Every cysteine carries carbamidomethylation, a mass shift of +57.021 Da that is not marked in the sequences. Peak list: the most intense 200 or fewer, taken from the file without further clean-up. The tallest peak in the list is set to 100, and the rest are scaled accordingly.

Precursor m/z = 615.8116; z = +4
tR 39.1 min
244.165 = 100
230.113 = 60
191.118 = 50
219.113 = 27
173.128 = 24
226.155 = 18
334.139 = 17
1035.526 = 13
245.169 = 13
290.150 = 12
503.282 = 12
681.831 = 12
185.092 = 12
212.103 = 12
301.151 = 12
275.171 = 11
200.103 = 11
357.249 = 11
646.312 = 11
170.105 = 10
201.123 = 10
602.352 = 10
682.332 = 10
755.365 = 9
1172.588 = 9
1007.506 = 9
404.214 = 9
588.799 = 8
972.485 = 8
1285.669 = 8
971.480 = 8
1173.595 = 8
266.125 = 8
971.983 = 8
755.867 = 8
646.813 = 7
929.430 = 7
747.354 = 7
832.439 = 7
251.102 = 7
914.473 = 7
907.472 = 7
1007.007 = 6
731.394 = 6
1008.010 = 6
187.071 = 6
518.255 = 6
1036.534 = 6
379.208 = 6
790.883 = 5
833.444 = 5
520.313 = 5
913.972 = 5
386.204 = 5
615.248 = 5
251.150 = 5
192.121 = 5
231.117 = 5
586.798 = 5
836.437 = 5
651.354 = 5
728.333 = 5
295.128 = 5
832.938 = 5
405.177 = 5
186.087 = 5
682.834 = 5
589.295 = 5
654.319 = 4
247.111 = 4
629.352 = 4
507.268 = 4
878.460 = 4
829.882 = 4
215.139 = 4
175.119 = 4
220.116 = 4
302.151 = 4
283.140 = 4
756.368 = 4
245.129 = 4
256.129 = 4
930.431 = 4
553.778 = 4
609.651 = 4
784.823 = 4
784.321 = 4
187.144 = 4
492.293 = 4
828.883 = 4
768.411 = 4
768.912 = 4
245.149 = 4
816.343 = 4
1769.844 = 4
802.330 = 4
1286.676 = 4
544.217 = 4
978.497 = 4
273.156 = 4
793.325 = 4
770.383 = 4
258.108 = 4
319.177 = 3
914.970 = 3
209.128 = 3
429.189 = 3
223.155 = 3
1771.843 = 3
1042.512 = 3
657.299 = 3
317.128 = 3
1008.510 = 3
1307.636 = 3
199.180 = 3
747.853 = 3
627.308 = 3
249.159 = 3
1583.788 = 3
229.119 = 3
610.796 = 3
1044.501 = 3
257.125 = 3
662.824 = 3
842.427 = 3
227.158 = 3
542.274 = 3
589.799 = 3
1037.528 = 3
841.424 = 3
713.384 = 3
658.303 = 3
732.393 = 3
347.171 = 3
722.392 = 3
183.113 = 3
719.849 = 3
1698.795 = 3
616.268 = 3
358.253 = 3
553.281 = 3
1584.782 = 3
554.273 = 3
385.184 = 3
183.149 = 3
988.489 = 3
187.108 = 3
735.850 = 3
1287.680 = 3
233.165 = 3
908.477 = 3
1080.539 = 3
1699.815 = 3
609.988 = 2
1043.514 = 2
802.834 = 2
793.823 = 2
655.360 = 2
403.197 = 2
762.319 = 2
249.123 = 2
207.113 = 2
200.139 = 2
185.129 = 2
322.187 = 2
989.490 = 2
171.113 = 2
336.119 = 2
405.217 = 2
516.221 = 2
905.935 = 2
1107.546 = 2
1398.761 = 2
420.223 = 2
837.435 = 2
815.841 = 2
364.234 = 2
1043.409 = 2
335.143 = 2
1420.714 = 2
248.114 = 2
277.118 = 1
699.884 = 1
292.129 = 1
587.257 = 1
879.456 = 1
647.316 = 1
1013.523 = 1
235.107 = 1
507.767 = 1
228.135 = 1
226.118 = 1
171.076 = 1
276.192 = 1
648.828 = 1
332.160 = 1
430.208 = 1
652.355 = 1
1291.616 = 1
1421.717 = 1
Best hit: TGAAFADYGAHIIHGAANAMYLPK
Match probability: 99%
Formula: C112H166N30O31S
Calculated monoisotopic mass: 2459.2056 Da
Error: +4.7 ppm
Backbone bonds with an ion: 18 of 23
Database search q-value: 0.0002
Source protein: Alcohol dehydrogenase, iron-dependent (adhE, C7GES6)
Species: Roseburia intestinalis
Observed mass: 2459.217 Da
Assignments:
y2 +PK 244.165
y3 +L 357.249
y4 +Y 520.313
y5 +M 651.354
y6 +A 722.392
y7 +N 836.437
y8 +A 907.472
y10 +GA 1035.526
y11 +H 1172.588
y11^2 586.798
y12 +I 1285.669
y13 +I 1398.761
y13^2 699.884
y14^2 +H 768.411
y16^2 +GA 832.439
y17^2 +Y 913.972
y17^3 609.651
y18^2 +D 971.480
y19^2 +A 1007.007
y20^2 +F 1080.539
b3 +TGA 230.113
b4 +A 301.151
y2-H2O 226.155
y4-NH3 503.282
y21-NH3^2 1107.546
b3-H2O 212.103
b4-H2O 283.140
b5-H2O 430.208
a4 273.156
internal GAA 200.103
internal AAN 257.125
internal GAH 266.125
internal AAF 290.150
internal YGA 292.129
internal NAM 317.128
internal AHI 322.187
internal FAD 334.139
internal DYG 336.119
internal GAAF 347.171
internal HII 364.234
internal GAHI 379.208
internal AFAD 405.177
internal YGAH 429.189
y2-H2O isotope 227.158
b3 isotope 231.117
y2 isotope 245.169
b4 isotope 302.151
internal FAD isotope 335.143
y3 isotope 358.253
y17^3 isotope 609.988
y5 isotope 652.355
y14^2 isotope 768.912
y16^2 isotope 832.938
y16^2 2nd isotope 833.444
y7 isotope 837.435
y8 isotope 908.477
y17^2 isotope 914.473
y17^2 2nd isotope 914.970
y18^2 isotope 971.983
y18^2 2nd isotope 972.485
y19^2 isotope 1007.506
y19^2 2nd isotope 1008.010
y19^2 3rd isotope 1008.510
y10 isotope 1036.534
y11 isotope 1173.595
y12 isotope 1286.676
y12 2nd isotope 1287.680

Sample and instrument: The biological source of the sample is Roseburia intestinalis L1-82. Sample conditions: strain: L1-82; genome: PRJNA30005; medium: YCFA with 0.5% acetylated galactoglucomannan; time: mid-exponential phase. Digestion enzyme: trypsin. Spectra from Q Exactive, fragmentation method HCD.